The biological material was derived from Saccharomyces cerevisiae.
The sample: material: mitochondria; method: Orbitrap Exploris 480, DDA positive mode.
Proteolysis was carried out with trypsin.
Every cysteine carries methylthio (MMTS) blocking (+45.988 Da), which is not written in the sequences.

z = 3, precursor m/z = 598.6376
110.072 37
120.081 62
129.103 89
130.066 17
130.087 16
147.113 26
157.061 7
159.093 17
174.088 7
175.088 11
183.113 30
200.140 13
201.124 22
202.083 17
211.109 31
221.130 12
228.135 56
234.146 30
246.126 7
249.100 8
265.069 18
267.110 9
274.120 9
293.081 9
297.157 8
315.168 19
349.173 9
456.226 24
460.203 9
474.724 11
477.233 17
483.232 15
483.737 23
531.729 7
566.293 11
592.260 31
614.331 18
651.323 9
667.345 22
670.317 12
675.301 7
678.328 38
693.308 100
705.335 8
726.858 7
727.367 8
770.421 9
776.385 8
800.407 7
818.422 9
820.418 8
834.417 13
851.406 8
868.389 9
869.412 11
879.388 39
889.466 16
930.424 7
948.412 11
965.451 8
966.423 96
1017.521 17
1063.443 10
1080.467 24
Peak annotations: 147.113 (y1) | 678.328 (y7) | 834.417 (y9) | 705.335 (b6) | 818.422 (b7) | 889.466 (b8) | 1017.521 (b10) | 129.103 (y1-H2O) | 130.087 (y1-NH3) | 200.140 (y2-H2O) | 201.124 (y2-NH3) | 614.331 (y7-CH4SO) | 770.421 (y9-CH4SO) | 800.407 (b7-H2O) | 228.135 (internal AGV) | 110.072 (imm. H) | 120.081 (imm. F)
Best candidate: LFHYGSLAAGVGM(ox)NAAAK 90%
Intensity explained: 35%
Species: Saccharomyces cerevisiae
Neutral mass: 1792.891 Da